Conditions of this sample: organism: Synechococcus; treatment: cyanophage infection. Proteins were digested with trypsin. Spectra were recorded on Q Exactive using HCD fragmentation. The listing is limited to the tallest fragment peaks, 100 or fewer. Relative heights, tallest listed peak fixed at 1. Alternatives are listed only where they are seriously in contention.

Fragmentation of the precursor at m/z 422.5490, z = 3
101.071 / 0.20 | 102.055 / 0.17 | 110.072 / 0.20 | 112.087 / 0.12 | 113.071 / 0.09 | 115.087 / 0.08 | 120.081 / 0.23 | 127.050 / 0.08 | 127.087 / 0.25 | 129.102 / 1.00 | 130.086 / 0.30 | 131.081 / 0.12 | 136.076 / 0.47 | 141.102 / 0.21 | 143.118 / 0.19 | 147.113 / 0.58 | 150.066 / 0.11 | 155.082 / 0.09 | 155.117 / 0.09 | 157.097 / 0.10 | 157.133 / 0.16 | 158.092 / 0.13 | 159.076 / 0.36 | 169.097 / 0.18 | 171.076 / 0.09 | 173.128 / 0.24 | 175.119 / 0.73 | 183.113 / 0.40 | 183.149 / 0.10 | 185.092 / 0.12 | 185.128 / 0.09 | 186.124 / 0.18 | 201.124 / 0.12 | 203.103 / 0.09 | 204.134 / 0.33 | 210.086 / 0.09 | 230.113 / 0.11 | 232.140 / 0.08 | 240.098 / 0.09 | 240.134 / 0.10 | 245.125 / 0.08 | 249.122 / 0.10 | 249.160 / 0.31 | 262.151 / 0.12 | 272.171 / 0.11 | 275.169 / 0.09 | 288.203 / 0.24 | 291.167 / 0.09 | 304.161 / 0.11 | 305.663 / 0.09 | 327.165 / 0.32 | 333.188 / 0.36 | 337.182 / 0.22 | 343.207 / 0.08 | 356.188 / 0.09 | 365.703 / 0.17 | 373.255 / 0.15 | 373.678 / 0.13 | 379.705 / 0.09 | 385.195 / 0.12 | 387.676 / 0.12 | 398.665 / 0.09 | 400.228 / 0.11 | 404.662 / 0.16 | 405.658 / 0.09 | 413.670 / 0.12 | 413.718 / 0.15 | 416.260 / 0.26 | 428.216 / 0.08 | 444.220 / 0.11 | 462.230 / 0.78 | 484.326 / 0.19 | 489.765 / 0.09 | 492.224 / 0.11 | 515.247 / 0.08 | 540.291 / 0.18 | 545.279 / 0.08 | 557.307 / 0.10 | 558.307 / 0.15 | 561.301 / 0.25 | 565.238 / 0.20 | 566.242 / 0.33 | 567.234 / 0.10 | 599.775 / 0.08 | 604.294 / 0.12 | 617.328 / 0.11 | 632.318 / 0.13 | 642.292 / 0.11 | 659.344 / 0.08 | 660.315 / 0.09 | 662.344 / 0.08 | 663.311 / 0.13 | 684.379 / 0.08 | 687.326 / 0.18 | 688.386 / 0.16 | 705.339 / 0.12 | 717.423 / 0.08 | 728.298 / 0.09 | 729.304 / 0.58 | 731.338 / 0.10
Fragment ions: [(175.119, "y1"), (262.151, "y2"), (333.188, "y3"), (462.230, "y4"), (561.301, "y5"), (662.344, "y6"), (604.294, "b6"), (705.339, "b7"), (158.092, "y1-NH3"), (245.125, "y2-NH3"), (444.220, "y4-H2O"), (327.165, "b3-H2O"), (428.216, "b4-H2O"), (515.247, "b5-H2O"), (687.326, "b7-H2O"), (102.055, "Imm-E"), (112.087, "Imm-R-NH3")]
Candidates, best first:
1. KTDTSATVEASR, almost certain
PTMs: none; Precursor error: -0.6 ppm; Share of listed intensity explained: 22%; Bonds covered: 6 of 11; Measured neutral mass: 1264.625 Da